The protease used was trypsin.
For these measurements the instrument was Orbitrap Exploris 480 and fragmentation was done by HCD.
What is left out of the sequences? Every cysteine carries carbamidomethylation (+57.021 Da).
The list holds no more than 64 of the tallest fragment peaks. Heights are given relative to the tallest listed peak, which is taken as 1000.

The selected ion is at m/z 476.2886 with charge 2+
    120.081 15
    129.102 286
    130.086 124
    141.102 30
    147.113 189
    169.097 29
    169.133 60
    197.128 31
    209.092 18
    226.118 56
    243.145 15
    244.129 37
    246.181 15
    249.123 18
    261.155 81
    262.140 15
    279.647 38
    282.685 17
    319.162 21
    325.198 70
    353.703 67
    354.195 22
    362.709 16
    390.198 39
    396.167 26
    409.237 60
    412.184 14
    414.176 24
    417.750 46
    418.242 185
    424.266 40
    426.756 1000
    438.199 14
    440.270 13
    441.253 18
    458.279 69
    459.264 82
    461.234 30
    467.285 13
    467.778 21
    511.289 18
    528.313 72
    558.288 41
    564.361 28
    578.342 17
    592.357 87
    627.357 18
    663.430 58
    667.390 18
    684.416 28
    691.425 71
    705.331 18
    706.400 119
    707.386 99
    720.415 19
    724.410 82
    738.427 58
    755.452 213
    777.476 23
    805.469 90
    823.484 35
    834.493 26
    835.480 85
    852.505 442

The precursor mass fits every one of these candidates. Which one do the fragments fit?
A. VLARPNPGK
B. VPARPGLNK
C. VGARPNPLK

B. b and y ions matched to peaks: 4 for A, 12 for B and 4 for C.

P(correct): 0.99
Peak labels: 129.102 y1-H2O | 130.086 y1-NH3 | 141.102 internal PA-CO | 147.113 y1 | 169.097 internal PA | 169.133 a2 | 197.128 b2 | 243.145 y2-H2O | 244.129 y2-NH3 | 261.155 y2 | 325.198 internal PAR | 418.242 y8-NH3^2 | 424.266 b4 | 426.756 y8^2 | 467.285 precursor-H2O^2 | 467.778 precursor-NH3^2 | 511.289 y5-NH3 | 528.313 y5 | 578.342 b6 | 592.357 internal PARPGL | 663.430 a7 | 667.390 y6-NH3 | 684.416 y6 | 691.425 b7 | 738.427 y7-NH3 | 755.452 y7 | 777.476 a8 | 805.469 b8 | 835.480 y8-NH3 | 852.505 y8